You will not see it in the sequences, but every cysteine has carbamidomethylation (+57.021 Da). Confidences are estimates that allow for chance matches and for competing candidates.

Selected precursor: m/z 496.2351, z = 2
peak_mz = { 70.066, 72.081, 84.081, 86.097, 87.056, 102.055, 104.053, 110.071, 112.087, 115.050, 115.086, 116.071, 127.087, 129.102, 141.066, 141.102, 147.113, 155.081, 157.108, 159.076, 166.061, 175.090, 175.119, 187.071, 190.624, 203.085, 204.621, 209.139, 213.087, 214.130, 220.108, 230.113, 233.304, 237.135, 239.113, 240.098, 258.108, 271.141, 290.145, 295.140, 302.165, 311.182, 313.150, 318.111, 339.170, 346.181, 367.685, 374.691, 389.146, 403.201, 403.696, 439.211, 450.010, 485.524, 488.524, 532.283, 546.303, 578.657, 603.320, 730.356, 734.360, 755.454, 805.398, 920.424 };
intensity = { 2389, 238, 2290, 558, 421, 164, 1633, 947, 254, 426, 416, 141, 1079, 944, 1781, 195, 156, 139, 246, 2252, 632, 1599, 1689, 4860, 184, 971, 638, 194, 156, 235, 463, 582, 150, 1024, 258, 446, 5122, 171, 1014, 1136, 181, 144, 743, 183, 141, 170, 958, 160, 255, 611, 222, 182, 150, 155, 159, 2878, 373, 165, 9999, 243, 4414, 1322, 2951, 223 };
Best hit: ADAMAK[GG]DR
Confidence: 0.99
Modifications: a diglycine remnant of ubiquitin on K6
Monoisotopic mass: 990.4553 Da
Mass error: +0.4 ppm
Matched intensity: 66%
Source protein: Moesin (Msn, P26041)
Species: Mus musculus
Fragment assignments:
- 175.119: y1
- 290.145: y2
- 532.283: y3
- 603.320: y4
- 302.165: y4(2+)
- 734.360: y5
- 367.685: y5(2+)
- 805.398: y6
- 403.201: y6(2+)
- 920.424: y7
- 187.071: b2
- 258.108: b3
- 389.146: b4
- 157.108: y1-18
- 240.098: b3-18
- 159.076: a2
- 230.113: a3
- 175.090: internal-AM-28
- 203.085: internal-AM
- 318.111: internal-DAM
- 104.053: imm(M)
- 112.087: imm(R-17)

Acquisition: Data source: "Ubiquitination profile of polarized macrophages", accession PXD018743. The sample originates from Mus musculus. Conditions of this sample: material: macrophages; treatment: interleukin-4; extract: K-ε-GG ubiquitin remnant peptide enrichment. The proteins had been digested by trypsin. Mass spectrometer: Q Exactive. Fragmentation method: HCD.